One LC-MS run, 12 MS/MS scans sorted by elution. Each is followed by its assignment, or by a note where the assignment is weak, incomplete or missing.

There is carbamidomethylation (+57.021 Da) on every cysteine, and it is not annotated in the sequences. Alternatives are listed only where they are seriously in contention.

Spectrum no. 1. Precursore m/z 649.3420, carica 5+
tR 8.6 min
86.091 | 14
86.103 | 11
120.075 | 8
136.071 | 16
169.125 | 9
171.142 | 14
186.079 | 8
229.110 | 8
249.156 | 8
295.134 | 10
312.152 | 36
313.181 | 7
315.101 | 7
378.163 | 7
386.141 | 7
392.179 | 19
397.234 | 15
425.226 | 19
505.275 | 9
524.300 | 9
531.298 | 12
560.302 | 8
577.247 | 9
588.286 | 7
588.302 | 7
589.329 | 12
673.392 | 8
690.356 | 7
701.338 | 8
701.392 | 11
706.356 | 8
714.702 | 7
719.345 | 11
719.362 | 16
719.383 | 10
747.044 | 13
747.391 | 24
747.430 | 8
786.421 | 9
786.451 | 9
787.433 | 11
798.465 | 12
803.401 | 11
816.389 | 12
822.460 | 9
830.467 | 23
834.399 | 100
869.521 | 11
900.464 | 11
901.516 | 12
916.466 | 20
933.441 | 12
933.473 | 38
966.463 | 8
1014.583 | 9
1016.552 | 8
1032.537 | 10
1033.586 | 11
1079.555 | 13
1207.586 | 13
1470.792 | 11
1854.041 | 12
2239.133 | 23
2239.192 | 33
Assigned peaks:
  425.226 y3
  706.356 y12(2+)
  803.401 b8
  916.466 b9
  1079.555 b20-NH3(2+)
  1470.792 y26-H2O(2+)
Likeliest peptide: LNGGAIYNLRANSLIFNNTQAVFNVLYSR
Assignment confidence: 0.55
Next best: another sequence or form, 0.45
Looks chimeric with: GQYDLILNVVDSTNLER, charge 3, m/z 650.34; its peaks: b6 690.356, y6 719.362, y7 834.399, y8 933.473, b9 1016.552, y9 1032.537

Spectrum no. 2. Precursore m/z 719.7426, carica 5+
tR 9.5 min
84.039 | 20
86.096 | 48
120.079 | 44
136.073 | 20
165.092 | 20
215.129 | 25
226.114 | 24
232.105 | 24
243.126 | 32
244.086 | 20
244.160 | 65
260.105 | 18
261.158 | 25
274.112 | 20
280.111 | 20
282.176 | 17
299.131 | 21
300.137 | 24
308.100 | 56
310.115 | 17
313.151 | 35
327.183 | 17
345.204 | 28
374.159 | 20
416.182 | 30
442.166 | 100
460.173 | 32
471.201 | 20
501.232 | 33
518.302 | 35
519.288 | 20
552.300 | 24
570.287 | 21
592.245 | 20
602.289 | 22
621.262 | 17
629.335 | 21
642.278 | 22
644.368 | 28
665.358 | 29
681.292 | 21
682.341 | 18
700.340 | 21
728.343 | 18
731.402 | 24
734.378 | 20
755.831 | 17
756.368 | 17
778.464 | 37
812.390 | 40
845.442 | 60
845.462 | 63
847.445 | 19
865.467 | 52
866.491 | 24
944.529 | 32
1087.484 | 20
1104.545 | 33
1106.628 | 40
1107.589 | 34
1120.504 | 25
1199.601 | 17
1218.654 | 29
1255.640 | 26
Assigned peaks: no ion series assigned
Likeliest peptide: no peptide assigned

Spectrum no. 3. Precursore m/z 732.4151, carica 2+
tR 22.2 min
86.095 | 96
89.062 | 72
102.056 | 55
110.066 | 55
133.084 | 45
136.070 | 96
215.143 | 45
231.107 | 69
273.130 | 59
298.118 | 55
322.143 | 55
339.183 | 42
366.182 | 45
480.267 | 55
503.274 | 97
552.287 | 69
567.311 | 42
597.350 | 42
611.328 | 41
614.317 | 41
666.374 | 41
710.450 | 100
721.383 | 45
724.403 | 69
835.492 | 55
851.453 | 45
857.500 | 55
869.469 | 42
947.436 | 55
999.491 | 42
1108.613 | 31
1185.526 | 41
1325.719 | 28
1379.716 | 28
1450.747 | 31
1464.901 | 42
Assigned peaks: no ion series assigned
Likeliest peptide: no peptide assigned

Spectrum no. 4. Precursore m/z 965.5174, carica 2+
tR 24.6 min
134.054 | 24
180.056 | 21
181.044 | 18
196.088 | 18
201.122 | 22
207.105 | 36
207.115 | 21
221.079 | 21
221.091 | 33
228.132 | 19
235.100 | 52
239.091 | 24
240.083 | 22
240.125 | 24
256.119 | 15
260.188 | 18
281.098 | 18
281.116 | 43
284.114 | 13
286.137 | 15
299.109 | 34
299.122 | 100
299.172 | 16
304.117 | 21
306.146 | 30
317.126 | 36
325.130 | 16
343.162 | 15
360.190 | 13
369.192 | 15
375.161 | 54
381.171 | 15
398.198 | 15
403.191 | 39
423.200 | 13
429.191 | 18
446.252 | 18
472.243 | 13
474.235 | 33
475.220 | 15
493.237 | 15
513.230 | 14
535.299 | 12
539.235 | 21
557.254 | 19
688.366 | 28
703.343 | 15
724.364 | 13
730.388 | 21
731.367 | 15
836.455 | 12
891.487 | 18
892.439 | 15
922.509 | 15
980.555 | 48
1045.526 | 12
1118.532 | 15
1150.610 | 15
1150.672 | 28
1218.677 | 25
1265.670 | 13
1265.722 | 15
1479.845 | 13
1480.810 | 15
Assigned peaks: no ion series assigned
Likeliest peptide: no reliable match

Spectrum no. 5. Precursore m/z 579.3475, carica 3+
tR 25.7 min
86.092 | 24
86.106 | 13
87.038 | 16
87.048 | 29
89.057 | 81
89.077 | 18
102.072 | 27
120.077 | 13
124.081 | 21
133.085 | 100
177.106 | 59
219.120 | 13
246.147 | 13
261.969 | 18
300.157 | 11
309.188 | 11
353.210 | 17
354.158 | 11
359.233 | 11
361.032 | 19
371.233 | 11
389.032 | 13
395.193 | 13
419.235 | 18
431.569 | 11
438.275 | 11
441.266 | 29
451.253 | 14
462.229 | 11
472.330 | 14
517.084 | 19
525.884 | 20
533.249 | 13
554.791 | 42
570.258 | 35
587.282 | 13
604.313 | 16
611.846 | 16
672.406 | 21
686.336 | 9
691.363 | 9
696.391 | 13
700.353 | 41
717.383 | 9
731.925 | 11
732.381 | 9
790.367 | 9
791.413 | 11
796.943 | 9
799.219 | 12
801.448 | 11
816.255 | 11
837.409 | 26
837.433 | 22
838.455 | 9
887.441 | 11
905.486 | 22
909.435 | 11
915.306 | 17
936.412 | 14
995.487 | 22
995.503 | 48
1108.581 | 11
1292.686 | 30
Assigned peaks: no ion series assigned
Likeliest peptide: no confident match

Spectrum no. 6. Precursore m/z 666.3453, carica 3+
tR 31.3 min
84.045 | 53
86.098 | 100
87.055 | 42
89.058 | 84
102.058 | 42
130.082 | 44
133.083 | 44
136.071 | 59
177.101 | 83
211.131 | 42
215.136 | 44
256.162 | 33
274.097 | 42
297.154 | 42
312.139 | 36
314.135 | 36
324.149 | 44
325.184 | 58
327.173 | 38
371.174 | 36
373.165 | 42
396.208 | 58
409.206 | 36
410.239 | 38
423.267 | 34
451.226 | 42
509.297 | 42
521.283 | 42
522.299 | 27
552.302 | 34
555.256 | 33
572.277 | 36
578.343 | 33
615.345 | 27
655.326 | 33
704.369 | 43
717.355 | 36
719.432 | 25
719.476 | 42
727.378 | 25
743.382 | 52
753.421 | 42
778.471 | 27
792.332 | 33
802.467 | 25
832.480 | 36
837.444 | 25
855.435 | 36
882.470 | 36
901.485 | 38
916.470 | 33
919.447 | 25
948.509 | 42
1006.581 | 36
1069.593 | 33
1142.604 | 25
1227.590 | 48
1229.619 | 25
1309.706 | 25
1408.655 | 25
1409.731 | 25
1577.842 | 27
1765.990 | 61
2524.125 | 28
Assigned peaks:
  84.045 imm. E-H2O
  86.098 imm. L/I
  87.055 imm. N
  130.082 y1-NH3
  136.071 imm. Y
  215.136 b2
  837.444 b8-H2O
  855.435 b8
  948.509 y16(2+)
  1142.604 y9
  1229.619 b11
Likeliest peptide: TLGIQNVENFINTWYGK
Assignment confidence: 0.55
Next best: another sequence or form, 0.45

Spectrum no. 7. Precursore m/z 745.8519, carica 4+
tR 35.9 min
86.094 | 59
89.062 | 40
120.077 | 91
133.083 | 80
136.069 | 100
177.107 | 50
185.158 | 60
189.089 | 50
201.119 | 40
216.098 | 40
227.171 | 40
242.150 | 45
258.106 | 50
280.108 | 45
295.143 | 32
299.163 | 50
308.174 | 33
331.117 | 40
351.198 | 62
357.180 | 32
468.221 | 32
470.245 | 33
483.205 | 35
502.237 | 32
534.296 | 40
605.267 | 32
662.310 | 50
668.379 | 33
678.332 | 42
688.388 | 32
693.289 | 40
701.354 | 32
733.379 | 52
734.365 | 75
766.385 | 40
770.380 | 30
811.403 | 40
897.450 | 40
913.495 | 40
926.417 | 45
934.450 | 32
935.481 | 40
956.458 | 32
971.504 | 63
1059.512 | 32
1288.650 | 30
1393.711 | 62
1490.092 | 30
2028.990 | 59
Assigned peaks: no ion series assigned
Likeliest peptide: unknown

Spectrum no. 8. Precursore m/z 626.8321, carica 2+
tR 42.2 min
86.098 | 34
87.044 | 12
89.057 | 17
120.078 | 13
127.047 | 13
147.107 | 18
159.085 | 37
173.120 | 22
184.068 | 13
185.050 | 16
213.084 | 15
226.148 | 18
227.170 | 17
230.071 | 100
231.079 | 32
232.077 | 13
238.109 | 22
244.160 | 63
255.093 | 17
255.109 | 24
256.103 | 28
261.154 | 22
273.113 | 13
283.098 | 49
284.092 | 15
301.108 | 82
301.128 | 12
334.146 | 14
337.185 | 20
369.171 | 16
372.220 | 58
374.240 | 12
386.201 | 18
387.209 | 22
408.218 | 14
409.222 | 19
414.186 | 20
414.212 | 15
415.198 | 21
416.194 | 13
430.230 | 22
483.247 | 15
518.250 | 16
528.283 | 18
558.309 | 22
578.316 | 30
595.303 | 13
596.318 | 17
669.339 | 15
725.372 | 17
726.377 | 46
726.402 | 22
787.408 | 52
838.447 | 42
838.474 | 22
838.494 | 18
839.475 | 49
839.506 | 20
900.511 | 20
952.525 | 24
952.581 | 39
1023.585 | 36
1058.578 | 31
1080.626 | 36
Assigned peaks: no ion series assigned
Likeliest peptide: no confident match

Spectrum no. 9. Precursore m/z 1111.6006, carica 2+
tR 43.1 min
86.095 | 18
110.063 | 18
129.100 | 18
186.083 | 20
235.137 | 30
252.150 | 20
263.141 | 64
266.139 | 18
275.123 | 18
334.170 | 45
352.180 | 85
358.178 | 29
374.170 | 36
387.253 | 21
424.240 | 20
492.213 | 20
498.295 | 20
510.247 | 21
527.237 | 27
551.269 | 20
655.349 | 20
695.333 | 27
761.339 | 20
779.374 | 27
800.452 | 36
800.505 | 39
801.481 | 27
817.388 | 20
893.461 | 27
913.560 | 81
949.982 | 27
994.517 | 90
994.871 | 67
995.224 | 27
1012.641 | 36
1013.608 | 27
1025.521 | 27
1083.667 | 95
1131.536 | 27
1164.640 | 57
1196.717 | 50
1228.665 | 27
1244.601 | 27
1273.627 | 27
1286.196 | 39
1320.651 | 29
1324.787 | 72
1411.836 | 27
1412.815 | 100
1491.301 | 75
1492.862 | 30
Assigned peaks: no ion series assigned
Likeliest peptide: no confident match

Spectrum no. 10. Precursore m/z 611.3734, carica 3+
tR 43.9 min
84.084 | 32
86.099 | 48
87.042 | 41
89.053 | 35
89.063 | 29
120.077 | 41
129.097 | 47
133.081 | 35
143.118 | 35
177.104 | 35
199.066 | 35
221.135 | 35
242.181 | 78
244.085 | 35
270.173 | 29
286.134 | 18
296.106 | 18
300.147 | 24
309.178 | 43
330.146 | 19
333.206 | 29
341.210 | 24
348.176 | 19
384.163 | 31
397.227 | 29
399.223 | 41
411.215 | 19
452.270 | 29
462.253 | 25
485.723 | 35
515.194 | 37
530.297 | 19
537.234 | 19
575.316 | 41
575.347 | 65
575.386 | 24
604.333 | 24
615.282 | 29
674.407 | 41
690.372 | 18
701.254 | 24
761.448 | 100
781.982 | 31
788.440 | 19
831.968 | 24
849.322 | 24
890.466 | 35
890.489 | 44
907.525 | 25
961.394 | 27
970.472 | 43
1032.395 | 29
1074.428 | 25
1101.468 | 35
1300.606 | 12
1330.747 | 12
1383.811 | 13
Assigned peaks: no ion series assigned
Likeliest peptide: no reliable match

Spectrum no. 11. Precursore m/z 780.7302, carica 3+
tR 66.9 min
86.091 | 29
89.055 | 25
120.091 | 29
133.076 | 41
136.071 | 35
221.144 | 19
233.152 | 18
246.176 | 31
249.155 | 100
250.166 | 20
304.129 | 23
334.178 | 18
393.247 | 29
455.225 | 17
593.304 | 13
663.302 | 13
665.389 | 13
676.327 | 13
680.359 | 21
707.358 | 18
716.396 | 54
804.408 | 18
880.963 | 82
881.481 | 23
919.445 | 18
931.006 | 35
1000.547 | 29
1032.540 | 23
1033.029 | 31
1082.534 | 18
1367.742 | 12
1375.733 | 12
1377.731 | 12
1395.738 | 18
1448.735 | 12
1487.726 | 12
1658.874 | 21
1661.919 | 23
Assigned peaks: no ion series assigned
Likeliest peptide: unknown

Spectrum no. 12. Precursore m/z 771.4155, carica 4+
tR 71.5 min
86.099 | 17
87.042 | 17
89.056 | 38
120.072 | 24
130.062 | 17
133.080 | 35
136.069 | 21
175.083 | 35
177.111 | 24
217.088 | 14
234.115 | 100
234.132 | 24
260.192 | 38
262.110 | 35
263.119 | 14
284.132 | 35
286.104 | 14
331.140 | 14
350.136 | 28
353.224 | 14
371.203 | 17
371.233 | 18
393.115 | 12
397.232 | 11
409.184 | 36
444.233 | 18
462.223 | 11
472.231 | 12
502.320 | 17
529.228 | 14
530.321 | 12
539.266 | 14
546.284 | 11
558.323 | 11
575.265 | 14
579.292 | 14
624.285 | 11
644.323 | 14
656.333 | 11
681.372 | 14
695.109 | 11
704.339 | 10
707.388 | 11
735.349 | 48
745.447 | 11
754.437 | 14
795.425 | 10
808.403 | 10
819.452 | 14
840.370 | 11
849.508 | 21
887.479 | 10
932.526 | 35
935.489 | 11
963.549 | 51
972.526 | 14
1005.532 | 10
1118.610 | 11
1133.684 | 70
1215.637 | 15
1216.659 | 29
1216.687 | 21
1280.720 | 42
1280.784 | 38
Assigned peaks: no ion series assigned
Likeliest peptide: no confident match

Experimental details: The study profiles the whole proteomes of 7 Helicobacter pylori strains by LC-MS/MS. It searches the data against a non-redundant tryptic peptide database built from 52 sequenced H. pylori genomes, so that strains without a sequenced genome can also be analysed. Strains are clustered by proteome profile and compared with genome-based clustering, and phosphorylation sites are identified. Sample details: organism: Helicobacter pylori. The protease here was trypsin.